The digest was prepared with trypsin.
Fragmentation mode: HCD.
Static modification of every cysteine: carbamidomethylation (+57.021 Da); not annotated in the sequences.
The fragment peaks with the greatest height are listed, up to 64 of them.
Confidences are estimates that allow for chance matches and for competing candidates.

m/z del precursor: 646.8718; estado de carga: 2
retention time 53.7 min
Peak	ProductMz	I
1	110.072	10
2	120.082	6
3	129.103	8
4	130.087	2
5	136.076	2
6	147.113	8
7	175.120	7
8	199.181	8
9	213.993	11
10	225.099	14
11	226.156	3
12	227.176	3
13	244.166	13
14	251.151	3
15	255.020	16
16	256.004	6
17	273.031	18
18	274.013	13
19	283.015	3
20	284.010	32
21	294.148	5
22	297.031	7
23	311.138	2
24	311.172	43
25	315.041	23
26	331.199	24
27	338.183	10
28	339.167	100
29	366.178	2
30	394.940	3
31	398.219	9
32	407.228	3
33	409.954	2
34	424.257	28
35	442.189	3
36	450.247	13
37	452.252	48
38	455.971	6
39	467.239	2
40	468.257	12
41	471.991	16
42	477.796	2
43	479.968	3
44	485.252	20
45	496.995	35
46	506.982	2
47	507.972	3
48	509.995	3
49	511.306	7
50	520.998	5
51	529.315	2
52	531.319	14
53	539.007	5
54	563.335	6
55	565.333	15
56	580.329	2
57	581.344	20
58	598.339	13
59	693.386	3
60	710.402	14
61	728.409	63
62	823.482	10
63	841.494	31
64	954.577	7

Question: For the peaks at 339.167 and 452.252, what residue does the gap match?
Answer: Here the gap is 113.085, a match for leucine or isoleucine (L/I) with its residue mass of 113.084.

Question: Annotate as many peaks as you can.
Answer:
y1 +K	147.113
y2 +P	244.166
y3 +S	331.199
y4 +H	468.257
y5 +L	581.344
y6 +F	728.409
y7 +I	841.494
y8 +L	954.577
y8²⁺	477.796
b3 +[Gln->pyro-Glu]-QNL	339.167
b4 +L	452.252
b5 +I	565.333
y1-H2O	129.103
y1-NH3	130.087
y2-H2O	226.156
y4-H2O	450.247
y5-H2O	563.335
y6-H2O	710.402
y7-H2O	823.482
a3	311.172
a4	424.257
int. LL-CO	199.181
int. HS	225.099
int. LL	227.176
int. LH	251.151
int. LHS	338.183
int. FLH	398.219
int. FLHS	485.252
int. IFLH	511.306
H immonium	110.072
F immonium	120.082

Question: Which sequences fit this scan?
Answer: [Gln->pyro-Glu]-QNLLIFLHSPK - 99%